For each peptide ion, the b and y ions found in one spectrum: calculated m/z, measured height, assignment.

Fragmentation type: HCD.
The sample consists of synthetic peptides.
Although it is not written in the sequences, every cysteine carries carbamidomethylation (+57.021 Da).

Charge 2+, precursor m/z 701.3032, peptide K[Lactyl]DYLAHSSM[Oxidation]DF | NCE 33
mz:166.086 int:21 y1
mz:281.113 int:25 y2
mz:316.150 int:100 b2
mz:428.149 int:8 y3
mz:444.217 int:6 b7²⁺
mz:479.214 int:69 b3
mz:487.733 int:4 b8²⁺
mz:592.298 int:6 b4
mz:602.213 int:8 y5
mz:618.764 int:7 b10²⁺
mz:663.335 int:9 b5
mz:739.272 int:31 y6
mz:800.394 int:20 b6
mz:810.309 int:23 y7
mz:887.426 int:9 b7
mz:923.393 int:15 y8
mz:974.458 int:13 b8
mz:1086.456 int:20 y9
mz:1121.493 int:5 b9
mz:1201.483 int:19 y10
mz:1236.520 int:12 b10

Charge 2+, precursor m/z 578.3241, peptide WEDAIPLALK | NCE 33
mz:147.113 int:15 y1
mz:260.197 int:11 y2
mz:316.129 int:11 b2
mz:331.234 int:17 y3
mz:431.156 int:4 b3
mz:444.318 int:3 y4
mz:502.193 int:4 b4
mz:541.371 int:100 y5
mz:654.455 int:11 y6
mz:712.330 int:1 b6
mz:725.492 int:16 y7
mz:840.519 int:50 y8
mz:969.562 int:27 y9

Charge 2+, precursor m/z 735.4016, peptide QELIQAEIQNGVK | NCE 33
mz:147.113 int:23 y1
mz:246.181 int:3 y2
mz:258.108 int:94 b2
mz:303.203 int:21 y3
mz:371.193 int:96 b3
mz:417.246 int:39 y4
mz:484.277 int:9 b4
mz:545.304 int:33 y5
mz:550.309 int:2 y10²⁺
mz:658.388 int:42 y6
mz:683.372 int:3 b6
mz:787.431 int:41 y7
mz:858.468 int:100 y8
mz:925.499 int:2 b8
mz:986.527 int:84 y9
mz:1099.611 int:50 y10
mz:1212.695 int:32 y11

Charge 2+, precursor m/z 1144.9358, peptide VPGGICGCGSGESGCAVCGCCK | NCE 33
mz:307.143 int:39 y2
mz:311.171 int:25 b4
mz:424.255 int:21 b5
mz:467.174 int:20 y3
mz:524.196 int:56 y4
mz:684.226 int:100 y5
mz:783.295 int:31 y6
mz:854.332 int:23 y7
mz:1071.384 int:36 y9
mz:1095.402 int:46 y21²⁺
mz:1158.416 int:50 y10
mz:1344.480 int:19 y12
mz:1431.512 int:21 y13
mz:1488.533 int:24 y14
mz:1705.586 int:28 y16
mz:1865.616 int:13 y17

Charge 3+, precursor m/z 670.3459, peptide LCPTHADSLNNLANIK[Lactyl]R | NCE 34
mz:175.119 int:30 y1
mz:340.663 int:2 b6²⁺
mz:375.235 int:11 y2
mz:488.319 int:9 y3
mz:602.362 int:48 y4
mz:668.819 int:2 b12²⁺
mz:673.399 int:100 y5
mz:680.318 int:2 b6
mz:769.408 int:4 y13²⁺
mz:786.483 int:16 y6
mz:868.458 int:3 y15²⁺
mz:900.526 int:15 y7
mz:1014.569 int:10 y8
mz:1214.685 int:5 y10
mz:1329.712 int:4 y11
mz:1400.749 int:4 y12

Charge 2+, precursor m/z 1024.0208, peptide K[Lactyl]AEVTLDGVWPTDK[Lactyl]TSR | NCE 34
mz:175.119 int:14 y1
mz:262.151 int:4 y2
mz:272.160 int:41 b2
mz:363.199 int:5 y3
mz:401.203 int:88 b3
mz:500.271 int:12 b4
mz:563.315 int:36 y4
mz:601.319 int:5 b5
mz:678.342 int:3 y5
mz:779.389 int:4 y6
mz:829.430 int:2 b7
mz:876.442 int:100 y7
mz:886.452 int:3 b8
mz:985.520 int:3 b9
mz:1062.521 int:92 y8
mz:1161.590 int:14 y9
mz:1218.611 int:67 y10
mz:1333.638 int:48 y11
mz:1446.722 int:29 y12
mz:1547.770 int:48 y13
mz:1646.838 int:9 y14
mz:1775.881 int:8 y15

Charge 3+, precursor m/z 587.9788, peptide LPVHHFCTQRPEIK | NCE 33
mz:147.113 int:50 y1
mz:211.144 int:23 b2
mz:260.197 int:58 y2
mz:310.213 int:12 b3
mz:447.271 int:7 b4
mz:486.292 int:10 y4
mz:516.269 int:3 y8²⁺
mz:584.330 int:7 b5
mz:589.803 int:27 y9²⁺
mz:638.822 int:4 b10²⁺
mz:642.393 int:3 y5
mz:658.332 int:100 y10²⁺
mz:726.862 int:93 y11²⁺
mz:751.870 int:60 b12²⁺
mz:770.452 int:6 y6
mz:776.396 int:33 y12²⁺
mz:808.412 int:11 b13²⁺
mz:824.922 int:69 y13²⁺
mz:871.500 int:11 y7
mz:1031.530 int:27 y8
mz:1178.599 int:43 y9
mz:1315.658 int:27 y10

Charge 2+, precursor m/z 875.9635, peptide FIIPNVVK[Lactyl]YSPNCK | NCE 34
mz:147.113 int:20 y1
mz:261.160 int:100 b2
mz:307.143 int:3 y2
mz:374.244 int:4 b3
mz:1067.519 int:3 y8

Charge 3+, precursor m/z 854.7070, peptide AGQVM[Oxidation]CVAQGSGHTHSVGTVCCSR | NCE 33
mz:129.066 int:18 b2
mz:175.119 int:15 y1
mz:257.124 int:100 b3
mz:356.193 int:16 b4
mz:503.228 int:11 b5
mz:812.851 int:6 b16²⁺

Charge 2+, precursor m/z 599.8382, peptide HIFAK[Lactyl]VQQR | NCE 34
mz:175.119 int:16 y1
mz:251.150 int:31 b2
mz:303.178 int:1 y2
mz:398.219 int:2 b3
mz:431.236 int:3 y3
mz:469.256 int:2 b4
mz:512.782 int:2 b8²⁺
mz:530.305 int:7 y4
mz:531.309 int:1 y8²⁺
mz:669.372 int:4 b5
mz:730.421 int:6 y5
mz:801.458 int:17 y6
mz:948.526 int:100 y7
mz:1061.610 int:21 y8

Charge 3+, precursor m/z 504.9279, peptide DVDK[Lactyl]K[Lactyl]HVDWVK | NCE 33
mz:147.113 int:86 y1
mz:215.103 int:34 b2
mz:246.181 int:25 y2
mz:392.211 int:8 y6²⁺
mz:432.261 int:34 y3
mz:434.214 int:4 b6²⁺
mz:492.269 int:22 y7²⁺
mz:547.287 int:34 y4
mz:592.327 int:35 y8²⁺
mz:646.356 int:28 y5
mz:649.841 int:100 y9²⁺
mz:783.415 int:56 y6
mz:867.421 int:60 b6
mz:966.489 int:4 b7
mz:983.531 int:39 y7
mz:1081.516 int:3 b8

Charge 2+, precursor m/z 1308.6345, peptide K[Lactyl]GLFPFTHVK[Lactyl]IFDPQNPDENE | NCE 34
mz:148.060 int:3 y1
mz:258.145 int:24 b2
mz:262.103 int:12 y2
mz:371.229 int:81 b3
mz:391.146 int:5 y3
mz:506.173 int:4 y4
mz:518.297 int:11 b4
mz:603.226 int:100 y5
mz:650.358 int:4 b10²⁺
mz:717.269 int:18 y6
mz:762.419 int:3 b6
mz:863.466 int:4 b7
mz:942.380 int:25 y8
mz:1000.525 int:35 b8
mz:1099.594 int:40 b9
mz:1299.710 int:48 b10
mz:1412.794 int:30 b11
mz:1559.862 int:9 b12
mz:1674.889 int:48 b13
mz:1900.000 int:4 b15